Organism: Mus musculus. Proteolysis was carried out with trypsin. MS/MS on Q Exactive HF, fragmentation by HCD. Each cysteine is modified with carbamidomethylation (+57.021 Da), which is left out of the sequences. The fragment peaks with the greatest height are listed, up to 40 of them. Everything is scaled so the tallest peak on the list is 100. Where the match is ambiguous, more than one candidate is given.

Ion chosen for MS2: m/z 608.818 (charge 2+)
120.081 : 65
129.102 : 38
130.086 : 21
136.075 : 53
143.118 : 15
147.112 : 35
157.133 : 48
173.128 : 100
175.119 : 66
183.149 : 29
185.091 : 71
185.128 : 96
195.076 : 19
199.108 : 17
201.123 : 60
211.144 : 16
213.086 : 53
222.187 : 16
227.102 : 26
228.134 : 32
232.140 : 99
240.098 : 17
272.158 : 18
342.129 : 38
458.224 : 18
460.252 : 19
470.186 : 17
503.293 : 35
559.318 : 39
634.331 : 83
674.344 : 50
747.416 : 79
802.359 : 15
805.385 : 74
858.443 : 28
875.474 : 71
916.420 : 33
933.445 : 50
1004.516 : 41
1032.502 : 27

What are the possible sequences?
{"LAVQMDVLDGR": "99%"}

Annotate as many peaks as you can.
y1 at 175.119, y2 at 232.140, y4 at 460.252, y5 at 559.318, y6 at 674.344, y7 at 805.385, y8 at 933.445, y9 at 1032.502, b2 at 185.128, y8-17 at 916.420, y8-18^2 at 458.224, a2 at 157.133
Another precursor seems to contribute: DPEQLMNTLR, charge 2, m/z 608.80; its peaks: b2 at 213.086, b3 at 342.129, b4 at 470.186, y4 at 503.293, y5 at 634.331, y6 at 747.416, y7 at 875.474, y8 at 1004.516